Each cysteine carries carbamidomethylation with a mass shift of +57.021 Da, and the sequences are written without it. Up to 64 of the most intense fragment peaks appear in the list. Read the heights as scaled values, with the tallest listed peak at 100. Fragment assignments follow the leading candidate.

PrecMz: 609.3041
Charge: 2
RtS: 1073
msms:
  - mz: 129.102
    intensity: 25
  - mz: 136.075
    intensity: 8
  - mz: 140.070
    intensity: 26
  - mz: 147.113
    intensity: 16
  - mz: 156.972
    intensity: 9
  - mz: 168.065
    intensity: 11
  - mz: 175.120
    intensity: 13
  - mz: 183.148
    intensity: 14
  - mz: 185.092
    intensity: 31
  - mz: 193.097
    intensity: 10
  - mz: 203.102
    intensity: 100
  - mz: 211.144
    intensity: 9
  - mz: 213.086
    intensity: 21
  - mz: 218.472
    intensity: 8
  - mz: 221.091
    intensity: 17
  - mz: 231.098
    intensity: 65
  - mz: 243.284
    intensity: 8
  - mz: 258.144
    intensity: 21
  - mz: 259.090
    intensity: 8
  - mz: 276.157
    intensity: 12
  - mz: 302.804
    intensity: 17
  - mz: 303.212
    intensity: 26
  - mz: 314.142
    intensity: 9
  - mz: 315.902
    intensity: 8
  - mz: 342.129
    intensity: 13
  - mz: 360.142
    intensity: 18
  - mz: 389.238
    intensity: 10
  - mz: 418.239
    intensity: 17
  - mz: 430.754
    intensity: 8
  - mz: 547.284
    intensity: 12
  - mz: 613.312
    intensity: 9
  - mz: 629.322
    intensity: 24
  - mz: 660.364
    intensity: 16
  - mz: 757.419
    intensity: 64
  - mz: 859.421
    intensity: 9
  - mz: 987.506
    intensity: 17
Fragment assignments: 147.11 = y1 | 303.21 = y2 | 418.24 = y3 | 547.28 = y4 | 660.36 = y5 | 757.42 = y6 | 987.51 = y8 | 231.10 = b2 | 360.14 = b3 | 129.10 = y1-H2O | 213.09 = b2-H2O | 342.13 = b3-H2O | 203.10 = a2 | 183.15 = int. PI-CO | 211.14 = int. PI | 259.09 = int. EE
Best hit: TEETPIEDRK
Confidence in the match: very strong
Runners-up: none
Formula: C50H84N14O21; Explained intensity: 62%; Organism: Proteus mirabilis; Stretches of unproven order: T1-E2

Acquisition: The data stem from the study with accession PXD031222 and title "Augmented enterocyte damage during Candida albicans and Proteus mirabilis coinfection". The study's record names Candida albicans and Proteus mirabilis HI4320. Conditions of this sample: strain: HI4320; medium: KBM cell culture medium; treatment: none (unconditioned medium); time: 5 h. The peptides come from proteins digested with trypsin. For these measurements the instrument was Q Exactive HF.